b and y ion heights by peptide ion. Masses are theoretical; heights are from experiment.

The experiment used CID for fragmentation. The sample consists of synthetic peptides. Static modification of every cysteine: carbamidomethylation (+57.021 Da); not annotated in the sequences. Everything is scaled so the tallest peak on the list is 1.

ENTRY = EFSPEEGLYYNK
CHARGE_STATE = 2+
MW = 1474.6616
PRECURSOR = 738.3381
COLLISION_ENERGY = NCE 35
	261.156 : 0.08 [y2]
	277.118 : 0.05 [b2]
	364.150 : 0.08 [b3]
	379.198 : 0.01 [y6++]
	424.219 : 0.35 [y3]
	461.203 : 0.01 [b4]
	508.240 : 0.01 [y8++]
	556.767 : 1.00 [y9++]
	587.282 : 0.52 [y4]
	590.246 : 0.02 [b5]
	600.283 : 0.48 [y10++]
	673.817 : 0.02 [y11++]
	700.366 : 0.06 [y5]
	719.288 : 0.05 [b6]
	757.388 : 0.42 [y6]
	776.310 : 0.02 [b7]
	886.430 : 0.19 [y7]
	889.394 : 0.09 [b8]
	1015.473 : 0.04 [y8]
	1052.457 : 0.09 [b9]
	1112.526 : 0.53 [y9]
	1199.558 : 0.25 [y10]
	1215.520 : 0.04 [b10]
	1329.563 : 0.02 [b11]
	1346.626 : 0.01 [y11]
//

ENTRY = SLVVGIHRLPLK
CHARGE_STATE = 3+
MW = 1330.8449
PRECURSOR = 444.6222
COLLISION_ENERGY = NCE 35
	147.113 : 0.01 [y1]
	201.123 : 0.12 [b2]
	260.197 : 0.01 [y2]
	300.192 : 0.04 [b3]
	313.721 : 0.01 [y5++]
	357.250 : 0.01 [y3]
	382.250 : 0.01 [y6++]
	399.260 : 0.02 [b4]
	431.767 : 0.01 [b8++]
	438.793 : 0.05 [y7++]
	456.282 : 0.01 [b5]
	467.303 : 0.07 [y8++]
	470.334 : 0.01 [y4]
	488.309 : 0.01 [b9++]
	516.837 : 0.17 [y9++]
	566.372 : 1.00 [y10++]
	569.366 : 0.01 [b6]
	593.377 : 0.02 [b11++]
	622.914 : 0.01 [y11++]
	626.435 : 0.01 [y5]
	706.425 : 0.01 [b7]
	763.494 : 0.01 [y6]
	933.599 : 0.01 [y8]
	975.610 : 0.01 [b9]
//

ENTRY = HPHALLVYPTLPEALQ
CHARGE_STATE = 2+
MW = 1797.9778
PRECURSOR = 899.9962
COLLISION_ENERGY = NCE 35
	260.160 : 0.01 [y2]
	331.198 : 0.01 [y3]
	372.178 : 0.01 [b3]
	443.215 : 0.01 [b4]
	460.240 : 0.01 [y4]
	466.261 : 0.01 [b8++]
	556.299 : 0.03 [b5]
	557.293 : 0.20 [y5]
	565.311 : 0.01 [b10++]
	621.853 : 0.03 [b11++]
	669.383 : 0.03 [b6]
	670.377 : 0.04 [y6]
	670.380 : 0.04 [b12++]
	734.901 : 0.07 [b13++]
	768.452 : 0.23 [b7]
	770.420 : 0.48 [b14++]
	826.962 : 1.00 [b15++]
	831.467 : 0.03 [y15++]
	868.477 : 0.25 [y8]
	931.515 : 0.33 [b8]
	1028.568 : 0.01 [b9]
	1031.541 : 0.16 [y9]
	1129.615 : 0.03 [b10]
	1130.609 : 0.03 [y10]
	1242.699 : 0.58 [b11]
	1243.693 : 0.29 [y11]
	1339.752 : 0.01 [b12]
	1356.777 : 0.01 [y12]
	1427.814 : 0.01 [y13]
	1468.795 : 0.01 [b13]
	1539.832 : 0.02 [b14]
	1564.873 : 0.07 [y14]
	1652.916 : 0.01 [b15]
	1661.926 : 0.01 [y15]
//

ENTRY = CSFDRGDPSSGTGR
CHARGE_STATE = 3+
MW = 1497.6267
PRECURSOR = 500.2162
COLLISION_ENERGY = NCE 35
	167.098 : 0.03 [y3++]
	175.119 : 0.10 [y1]
	232.140 : 0.04 [y2]
	239.124 : 0.03 [y5++]
	248.070 : 0.09 [b2]
	331.167 : 0.76 [y7++]
	333.188 : 0.07 [y3]
	362.148 : 0.05 [b6++]
	388.680 : 0.03 [y8++]
	390.210 : 0.31 [y4]
	395.138 : 0.06 [b3]
	417.191 : 0.09 [y9++]
	419.661 : 0.98 [b7++]
	468.187 : 0.33 [b8++]
	477.242 : 0.77 [y5]
	510.165 : 0.04 [b4]
	511.703 : 0.14 [b9++]
	552.755 : 0.14 [y11++]
	564.274 : 0.26 [y6]
	583.730 : 0.10 [b11++]
	626.289 : 1.00 [y12++]
	634.254 : 0.07 [b12++]
	661.326 : 0.76 [y7]
	666.266 : 0.04 [b5]
	669.805 : 0.18 [y13++]
	723.288 : 0.07 [b6]
	776.353 : 0.01 [y8]
	833.375 : 0.02 [y9]
	838.315 : 0.43 [b7]
	935.368 : 0.01 [b8]
	1022.400 : 0.01 [b9]
//

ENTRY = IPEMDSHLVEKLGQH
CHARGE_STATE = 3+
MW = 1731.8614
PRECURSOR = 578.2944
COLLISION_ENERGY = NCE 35
	171.082 : 0.01 [y3++]
	211.144 : 0.05 [b2]
	284.135 : 0.01 [y2]
	340.187 : 0.04 [b3]
	341.157 : 0.05 [y3]
	356.193 : 0.05 [y6++]
	405.676 : 0.23 [b7++]
	405.727 : 0.23 [y7++]
	454.241 : 0.19 [y4]
	462.218 : 0.22 [b8++]
	462.269 : 0.22 [y8++]
	471.227 : 0.07 [b4]
	511.752 : 0.09 [b9++]
	530.799 : 0.04 [y9++]
	582.336 : 0.03 [y5]
	586.254 : 0.08 [b5]
	631.828 : 0.12 [y11++]
	640.321 : 0.15 [b11++]
	696.863 : 0.21 [b12++]
	697.348 : 0.44 [y12++]
	711.378 : 0.22 [y6]
	725.374 : 0.04 [b13++]
	761.870 : 0.98 [y13++]
	789.403 : 0.47 [b14++]
	810.345 : 1.00 [b7]
	810.396 : 1.00 [y14++]
	810.447 : 1.00 [y7]
	923.429 : 0.09 [b8]
	923.531 : 0.09 [y8]
	1022.498 : 0.03 [b9]
	1060.590 : 0.01 [y9]
	1147.622 : 0.01 [y10]
	1151.540 : 0.01 [b10]
	1279.635 : 0.01 [b11]
//

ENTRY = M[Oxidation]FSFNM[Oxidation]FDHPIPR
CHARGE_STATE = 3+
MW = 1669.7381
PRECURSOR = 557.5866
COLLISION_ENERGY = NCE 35
	175.119 : 0.01 [y1]
	193.132 : 0.01 [y3++]
	272.172 : 0.01 [y2]
	295.111 : 0.17 [b2]
	310.187 : 0.04 [y5++]
	367.701 : 0.02 [y6++]
	382.143 : 0.05 [b3]
	385.256 : 0.01 [y3]
	441.235 : 0.07 [y7++]
	482.309 : 0.07 [y4]
	514.753 : 0.11 [y8++]
	529.212 : 0.01 [b4]
	571.774 : 0.13 [y9++]
	595.226 : 0.01 [b9++]
	619.367 : 0.02 [y5]
	643.254 : 0.01 [b5]
	645.308 : 0.36 [y10++]
	688.824 : 1.00 [y11++]
	700.294 : 0.01 [b11++]
	734.394 : 0.01 [y6]
	748.820 : 0.01 [b12++]
	762.359 : 0.13 [y12++]
	790.290 : 0.01 [b6]
	881.463 : 0.01 [y7]
	937.358 : 0.01 [b7]
	1028.498 : 0.01 [y8]
	1052.385 : 0.01 [b8]
	1142.541 : 0.01 [y9]
	1189.444 : 0.01 [b9]
//

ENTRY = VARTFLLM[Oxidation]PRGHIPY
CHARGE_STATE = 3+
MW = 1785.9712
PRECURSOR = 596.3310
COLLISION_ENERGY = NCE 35
	182.081 : 0.01 [y1]
	265.142 : 0.01 [y4++]
	279.134 : 0.32 [y2]
	288.169 : 0.01 [b5++]
	327.214 : 0.01 [b3]
	344.711 : 0.01 [b6++]
	392.218 : 0.01 [y3]
	401.253 : 0.01 [b7++]
	420.230 : 0.01 [y7++]
	474.770 : 0.01 [b8++]
	523.297 : 0.01 [b9++]
	550.289 : 0.01 [y9++]
	575.330 : 0.10 [b5]
	601.347 : 0.01 [b10++]
	680.366 : 0.01 [y11++]
	688.414 : 0.01 [b6]
	698.388 : 0.10 [b12++]
	730.890 : 0.01 [y12++]
	742.399 : 0.03 [y6]
	754.930 : 1.00 [b13++]
	801.498 : 0.01 [b7]
	803.456 : 0.01 [b14++]
	808.940 : 0.01 [y13++]
	839.452 : 0.01 [y7]
	844.459 : 0.01 [y14++]
	948.534 : 0.01 [b8]
	986.488 : 0.01 [y8]
	1045.586 : 0.01 [b9]
	1099.572 : 0.01 [y9]
	1201.687 : 0.01 [b10]
	1359.724 : 0.01 [y11]
//

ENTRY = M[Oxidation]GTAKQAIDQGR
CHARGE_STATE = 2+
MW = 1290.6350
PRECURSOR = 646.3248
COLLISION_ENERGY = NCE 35
	205.064 : 0.06 [b2]
	232.140 : 0.03 [y2]
	306.112 : 0.07 [b3]
	317.155 : 0.01 [b6++]
	330.177 : 0.01 [y6++]
	352.673 : 0.01 [b7++]
	360.199 : 1.00 [y3]
	377.149 : 0.04 [b4]
	394.206 : 0.02 [y7++]
	409.215 : 0.01 [b8++]
	458.254 : 0.08 [y8++]
	466.729 : 0.01 [b9++]
	475.226 : 0.29 [y4]
	493.773 : 0.07 [y9++]
	505.244 : 0.06 [b5]
	530.758 : 0.01 [b10++]
	544.296 : 0.07 [y10++]
	559.269 : 0.01 [b11++]
	572.807 : 0.05 [y11++]
	588.310 : 0.18 [y5]
	633.302 : 0.09 [b6]
	659.347 : 0.37 [y6]
	704.340 : 0.06 [b7]
	787.406 : 0.48 [y7]
	817.424 : 0.11 [b8]
	915.501 : 0.24 [y8]
	932.451 : 0.62 [b9]
	986.538 : 0.13 [y9]
	1060.509 : 0.03 [b10]
	1087.585 : 0.02 [y10]
	1117.531 : 0.01 [b11]
	1144.607 : 0.02 [y11]
//

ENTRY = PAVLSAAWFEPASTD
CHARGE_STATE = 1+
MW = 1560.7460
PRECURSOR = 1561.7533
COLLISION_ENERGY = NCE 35
	468.282 : 0.01 [b5]
	490.214 : 0.07 [y5]
	539.319 : 0.02 [b6]
	610.356 : 0.10 [b7]
	619.257 : 0.01 [y6]
	766.325 : 0.01 [y7]
	796.435 : 0.17 [b8]
	943.504 : 0.32 [b9]
	952.405 : 0.13 [y8]
	1023.442 : 0.05 [y9]
	1072.546 : 1.00 [b10]
	1094.479 : 0.03 [y10]
	1169.599 : 0.06 [b11]
	1181.511 : 0.04 [y11]
	1240.636 : 0.16 [b12]
	1294.595 : 0.03 [y12]
	1327.668 : 0.14 [b13]
	1393.663 : 0.01 [y13]
	1428.716 : 0.17 [b14]
	1464.701 : 0.01 [y14]
//

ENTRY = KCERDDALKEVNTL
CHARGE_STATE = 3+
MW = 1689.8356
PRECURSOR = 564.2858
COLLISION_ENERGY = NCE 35
	233.150 : 0.06 [y2]
	287.642 : 0.01 [b4++]
	289.133 : 0.01 [b2]
	345.155 : 0.09 [b5++]
	347.193 : 0.02 [y3]
	352.203 : 0.01 [y6++]
	402.669 : 0.23 [b6++]
	418.175 : 0.01 [b3]
	438.187 : 0.04 [b7++]
	444.263 : 0.01 [y8++]
	446.261 : 0.01 [y4]
	494.729 : 0.12 [b8++]
	558.777 : 0.14 [b9++]
	574.277 : 0.01 [b4]
	575.304 : 0.01 [y5]
	623.298 : 0.06 [b10++]
	637.341 : 0.03 [y11++]
	672.832 : 0.22 [b11++]
	689.304 : 0.03 [b5]
	701.862 : 0.05 [y12++]
	703.398 : 0.08 [y6]
	729.854 : 0.36 [b12++]
	780.378 : 0.31 [b13++]
	781.878 : 1.00 [y13++]
	804.331 : 0.02 [b6]
	816.483 : 0.02 [y7]
	875.368 : 0.01 [b7]
	887.520 : 0.10 [y8]
	988.452 : 0.04 [b8]
	1002.547 : 0.02 [y9]
	1116.547 : 0.01 [b9]
	1117.573 : 0.01 [y10]
	1245.589 : 0.01 [b10]
	1273.675 : 0.01 [y11]
	1344.658 : 0.01 [b11]
//

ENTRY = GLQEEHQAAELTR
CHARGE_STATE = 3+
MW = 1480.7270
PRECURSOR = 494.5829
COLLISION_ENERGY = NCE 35
	171.113 : 0.05 [b2]
	175.119 : 0.01 [y1]
	195.129 : 0.01 [y3++]
	259.650 : 0.01 [y4++]
	276.167 : 0.03 [y2]
	295.169 : 0.02 [y5++]
	299.171 : 0.03 [b3]
	330.687 : 0.01 [y6++]
	389.251 : 0.08 [y3]
	394.717 : 0.01 [y7++]
	411.691 : 0.01 [b7++]
	428.214 : 0.02 [b4]
	447.209 : 0.09 [b8++]
	463.246 : 0.06 [y8++]
	482.728 : 0.12 [b9++]
	518.293 : 0.16 [y4]
	527.767 : 0.09 [y9++]
	547.249 : 0.10 [b10++]
	557.257 : 0.01 [b5]
	589.330 : 0.10 [y5]
	592.289 : 0.42 [y10++]
	603.791 : 0.04 [b11++]
	654.315 : 0.01 [b12++]
	656.318 : 1.00 [y11++]
	660.367 : 0.02 [y6]
	694.315 : 0.01 [b6]
	788.426 : 0.01 [y7]
	822.374 : 0.01 [b7]
	893.411 : 0.01 [b8]
	925.485 : 0.01 [y8]
	964.448 : 0.01 [b9]
	1054.528 : 0.01 [y9]
	1093.491 : 0.01 [b10]
	1206.575 : 0.01 [b11]
//